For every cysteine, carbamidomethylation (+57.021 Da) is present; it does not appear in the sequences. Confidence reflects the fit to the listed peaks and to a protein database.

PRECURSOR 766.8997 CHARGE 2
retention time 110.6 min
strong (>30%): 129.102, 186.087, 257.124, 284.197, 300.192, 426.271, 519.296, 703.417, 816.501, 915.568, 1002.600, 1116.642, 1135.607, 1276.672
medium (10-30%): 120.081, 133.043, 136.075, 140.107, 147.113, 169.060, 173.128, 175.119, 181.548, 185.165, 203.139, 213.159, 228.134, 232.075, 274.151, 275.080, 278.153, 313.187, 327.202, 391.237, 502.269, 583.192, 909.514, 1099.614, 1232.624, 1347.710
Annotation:
mz,ion
147.113,y1 +K
278.153,y2 +M
391.237,y3 +L
519.296,y4 +Q
703.417,y5 +K[Propionyl]
816.501,y6 +I
915.568,y7 +V
1002.600,y8 +S
1116.642,y9 +N
1276.672,y10 +C
1347.710,y11 +A
186.087,b2 +AN
257.124,b3 +A
129.102,y1-H2O
502.269,y4-NH3
1099.614,y9-NH3
169.060,b2-NH3
185.165,internal VI-CO
213.159,internal VI
232.075,internal AC
275.080,internal CN
300.192,internal SVI
313.187,internal K[Propionyl]Q
426.271,internal IK[Propionyl]Q
133.043,immonium C(cam)
Hits: {"ANACNSVIK[Propionyl]QLMK": 0.90}
Modifications: propionylation on K9
Chemical formula: C64H113N19O20S2
Error: -0.1 ppm
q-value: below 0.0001
Source protein: Sarcoplasmic/endoplasmic reticulum calcium ATPase 2 (ATP2A2, P16615)
Position in protein: 468-480
Organism: Homo sapiens
Neutral mass: 1531.785 Da
Residues the ladder does not order: A1-N2

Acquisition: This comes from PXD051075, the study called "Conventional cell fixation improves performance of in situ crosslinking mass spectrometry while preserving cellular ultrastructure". Species in the dataset: Escherichia coli and Homo sapiens. The sample: strain: A549; material: cells; treatment: 4% formaldehyde fixation; dose: 1 mM labeling reagent; time: 30 min labeling; medium: Ham's F-12K with 10% FBS. The sample was digested using trypsin. MS2 spectra: HCD, acquired on Orbitrap Eclipse.